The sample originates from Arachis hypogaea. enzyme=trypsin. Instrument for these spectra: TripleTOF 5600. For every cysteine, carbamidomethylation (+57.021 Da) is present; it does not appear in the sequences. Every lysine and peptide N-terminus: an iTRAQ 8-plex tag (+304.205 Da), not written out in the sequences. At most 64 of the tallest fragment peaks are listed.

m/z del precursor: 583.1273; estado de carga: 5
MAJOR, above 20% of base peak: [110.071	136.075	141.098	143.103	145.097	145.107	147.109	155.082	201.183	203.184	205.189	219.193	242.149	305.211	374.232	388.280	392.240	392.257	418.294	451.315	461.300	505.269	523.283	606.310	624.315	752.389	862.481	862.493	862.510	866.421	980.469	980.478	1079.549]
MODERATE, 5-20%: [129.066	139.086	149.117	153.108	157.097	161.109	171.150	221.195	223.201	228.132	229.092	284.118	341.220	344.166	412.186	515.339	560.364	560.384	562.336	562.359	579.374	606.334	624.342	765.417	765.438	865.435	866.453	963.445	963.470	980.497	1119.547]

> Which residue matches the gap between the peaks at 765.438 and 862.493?
The match is proline (P): gap 97.055, residue mass 97.053.

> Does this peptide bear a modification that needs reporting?
Modifications to report: none.

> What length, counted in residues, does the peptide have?
Length: 19 residues.

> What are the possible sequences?
SMTQNNVGALVVVKPGEQK
P(correct): 99%
Other contenders: nothing close

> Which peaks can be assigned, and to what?
451.315 [y1] | 579.374 [y2] | 765.438 [y4] | 862.493 [y5] | 392.240 [b1] | 523.283 [b2] | 624.342 [b3] | 752.389 [b4] | 866.421 [b5] | 980.478 [b6] | 1079.549 [b7] | 562.359 [y2-NH3] | 505.269 [b2-H2O] | 963.445 [b6-NH3] | 1119.547 [b8-NH3] | 228.132 [int VGA] | 242.149 [int GAL] | 305.211 [tag ion]